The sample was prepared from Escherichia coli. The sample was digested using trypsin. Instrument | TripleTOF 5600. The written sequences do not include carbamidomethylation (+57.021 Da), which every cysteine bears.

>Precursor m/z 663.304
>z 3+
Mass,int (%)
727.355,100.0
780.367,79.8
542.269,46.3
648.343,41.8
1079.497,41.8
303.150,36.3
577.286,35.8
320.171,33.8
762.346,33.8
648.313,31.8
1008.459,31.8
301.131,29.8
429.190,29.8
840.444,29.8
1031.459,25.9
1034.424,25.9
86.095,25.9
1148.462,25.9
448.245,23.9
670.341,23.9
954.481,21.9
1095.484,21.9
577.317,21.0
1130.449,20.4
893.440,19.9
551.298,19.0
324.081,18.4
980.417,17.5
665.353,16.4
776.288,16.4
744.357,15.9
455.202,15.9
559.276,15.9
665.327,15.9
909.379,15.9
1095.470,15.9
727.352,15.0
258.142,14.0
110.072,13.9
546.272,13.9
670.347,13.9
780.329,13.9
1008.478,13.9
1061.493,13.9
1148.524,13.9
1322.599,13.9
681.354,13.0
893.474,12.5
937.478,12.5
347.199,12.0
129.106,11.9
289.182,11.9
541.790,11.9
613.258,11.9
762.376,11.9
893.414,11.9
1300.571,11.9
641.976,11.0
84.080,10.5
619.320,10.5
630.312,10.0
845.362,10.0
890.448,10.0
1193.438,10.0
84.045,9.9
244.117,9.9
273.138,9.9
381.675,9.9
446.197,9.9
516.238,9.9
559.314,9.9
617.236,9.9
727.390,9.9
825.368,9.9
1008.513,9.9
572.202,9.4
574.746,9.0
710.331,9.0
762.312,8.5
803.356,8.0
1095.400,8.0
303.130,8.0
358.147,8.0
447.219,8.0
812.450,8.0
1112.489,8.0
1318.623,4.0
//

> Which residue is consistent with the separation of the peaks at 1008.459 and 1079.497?
Observed 71.038, residue mass 71.037, matched to alanine (A).

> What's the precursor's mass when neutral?
1986.890 Da, where the mass equals 3 times (m/z − 1.00728).

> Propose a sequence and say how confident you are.
1. YRPETDM(ox)ADLDNFDAAK (confidence 0.99)

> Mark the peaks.
- Imm-E-H2O, 84.045
- Imm-K-NH3, 84.080
- Imm-L/I, 86.095
- y3, 289.182
- b2-NH3, 303.150
- b2, 320.171
- b6²⁺, 381.675
- y8²⁺, 447.219
- b4, 546.272
- y6, 665.327
- b6, 762.346
- y7, 780.367
- y8, 893.440
- b7, 909.379
- b8, 980.417
- y9, 1008.459
- y10-H2O, 1061.493
- y10, 1079.497

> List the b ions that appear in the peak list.
b2, b4, b6, b7 and b8.

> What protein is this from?
Lysine--tRNA ligase, heat inducible (lysU, P0A8N6), residues 336 to 352.